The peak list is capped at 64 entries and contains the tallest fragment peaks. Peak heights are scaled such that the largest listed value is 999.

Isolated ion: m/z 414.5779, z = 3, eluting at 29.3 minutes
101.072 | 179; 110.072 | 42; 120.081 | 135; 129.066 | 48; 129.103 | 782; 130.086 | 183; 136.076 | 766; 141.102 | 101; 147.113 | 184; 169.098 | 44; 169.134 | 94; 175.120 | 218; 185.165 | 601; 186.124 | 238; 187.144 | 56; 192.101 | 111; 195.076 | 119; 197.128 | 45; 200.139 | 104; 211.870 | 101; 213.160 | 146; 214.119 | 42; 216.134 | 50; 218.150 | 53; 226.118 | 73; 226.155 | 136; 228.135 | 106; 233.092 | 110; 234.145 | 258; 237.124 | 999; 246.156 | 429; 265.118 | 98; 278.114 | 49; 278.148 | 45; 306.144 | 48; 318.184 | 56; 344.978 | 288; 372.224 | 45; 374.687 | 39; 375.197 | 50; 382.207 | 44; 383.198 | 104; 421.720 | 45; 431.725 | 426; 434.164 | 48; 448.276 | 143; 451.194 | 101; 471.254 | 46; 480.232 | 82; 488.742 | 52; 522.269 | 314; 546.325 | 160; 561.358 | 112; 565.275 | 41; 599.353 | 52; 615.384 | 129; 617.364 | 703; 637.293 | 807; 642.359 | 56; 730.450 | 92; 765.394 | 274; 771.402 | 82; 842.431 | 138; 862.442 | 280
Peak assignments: 129.103: y1-H2O, 234.145: y2, 147.113: y1, 130.086: y1-NH3, 101.072: a1, 448.276: y4, 561.358: y5, 216.134: y2-H2O, 565.275: b5-NH3
Candidate: QNNKPVLTISK (prob. 0.90)
Modified residues: none; Species: Clostridioides difficile; Neutral mass: 1240.712 Da
Looks chimeric with: TYNPKDFEAR (3+, m/z 414.20): 175.120: y1, 246.156: y2, 265.118: b2, 375.197: y3, 522.269: y4, 637.293: y5, 765.394: y6, 862.442: y7

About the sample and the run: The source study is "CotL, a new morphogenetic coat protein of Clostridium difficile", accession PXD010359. Taxonomy: Clostridioides difficile 630. The sample: strain: 630; material: spores; extract: total spore proteins, urea 8 M. Digestion was done with trypsin. The instrument in this experiment was Q Exactive HF; ions were fragmented by HCD.